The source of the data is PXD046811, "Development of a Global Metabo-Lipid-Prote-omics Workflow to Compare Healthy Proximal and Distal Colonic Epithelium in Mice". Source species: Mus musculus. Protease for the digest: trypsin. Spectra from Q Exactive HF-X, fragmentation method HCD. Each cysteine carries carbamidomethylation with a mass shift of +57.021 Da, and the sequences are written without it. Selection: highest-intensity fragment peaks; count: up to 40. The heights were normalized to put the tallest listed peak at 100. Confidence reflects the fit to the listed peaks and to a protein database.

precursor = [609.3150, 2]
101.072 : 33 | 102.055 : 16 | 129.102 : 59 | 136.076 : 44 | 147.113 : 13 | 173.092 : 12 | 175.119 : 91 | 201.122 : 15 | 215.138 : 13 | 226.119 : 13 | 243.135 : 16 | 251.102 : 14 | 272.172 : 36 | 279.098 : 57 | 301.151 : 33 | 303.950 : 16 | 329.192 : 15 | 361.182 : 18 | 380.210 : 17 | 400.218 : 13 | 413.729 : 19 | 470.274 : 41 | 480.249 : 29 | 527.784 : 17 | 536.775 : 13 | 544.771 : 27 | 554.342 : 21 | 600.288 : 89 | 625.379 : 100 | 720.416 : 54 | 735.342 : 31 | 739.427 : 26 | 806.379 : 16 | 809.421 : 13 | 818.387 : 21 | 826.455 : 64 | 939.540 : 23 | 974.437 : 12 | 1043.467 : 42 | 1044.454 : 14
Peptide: YDISNPQKPR
Reliability: 99%
Alternative assignments: n/a
Formula: C53H84N16O17; Calculated monoisotopic mass: 1216.6200 Da; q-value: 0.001; Order taken from the database: P6-K8
Fragment ions:
175.119	y1
272.172	y2
625.379	y5
739.427	y6
826.455	y7
413.729	y7^2
939.540	y8
470.274	y8^2
527.784	y9^2
279.098	b2
809.421	y7-NH3
251.102	a2
201.122	int. IS
226.119	int. PQ
101.072	immonium Q
136.076	immonium Y